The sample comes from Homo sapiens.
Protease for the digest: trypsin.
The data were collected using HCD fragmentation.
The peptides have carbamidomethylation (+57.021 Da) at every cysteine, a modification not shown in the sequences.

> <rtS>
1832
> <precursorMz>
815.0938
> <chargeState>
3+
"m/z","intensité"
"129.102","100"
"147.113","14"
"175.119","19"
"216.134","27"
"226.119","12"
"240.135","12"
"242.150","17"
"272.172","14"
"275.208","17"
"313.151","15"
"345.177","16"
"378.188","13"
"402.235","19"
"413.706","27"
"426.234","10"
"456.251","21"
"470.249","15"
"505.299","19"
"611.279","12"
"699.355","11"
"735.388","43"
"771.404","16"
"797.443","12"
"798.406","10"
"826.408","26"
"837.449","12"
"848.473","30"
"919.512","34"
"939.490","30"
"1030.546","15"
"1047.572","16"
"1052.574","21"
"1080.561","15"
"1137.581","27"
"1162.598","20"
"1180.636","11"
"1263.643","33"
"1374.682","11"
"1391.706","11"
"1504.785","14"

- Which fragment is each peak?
  147.113 = y(1), 275.208 = y(2), 505.299 = y(4), 735.388 = y(6), 848.473 = y(7), 919.512 = y(8), 1047.572 = y(9), 1162.598 = y(10), 1263.643 = y(11), 1391.706 = y(12), 1504.785 = y(13), 216.134 = b(2), 345.177 = b(3), 378.188 = b(7)^2, 826.408 = b(8), 413.706 = b(8)^2, 939.490 = b(9), 470.249 = b(9)^2, 1052.574 = b(10), 1180.636 = b(11), 798.406 = b(15)^2, 129.102 = y(1)-18, 1030.546 = y(9)-17, 1374.682 = y(12)-17, 242.150 = internal LQ

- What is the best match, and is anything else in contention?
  {"SKESVSHAILQTDQALTETEKK": "high, 99%"}

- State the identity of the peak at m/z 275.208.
  The ion y(2) gives the peak at m/z 275.208; it corresponds to the last 2 residues (KK), charge 1+.

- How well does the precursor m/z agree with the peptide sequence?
  Expected m/z 815.0940; deviation -0.3 ppm.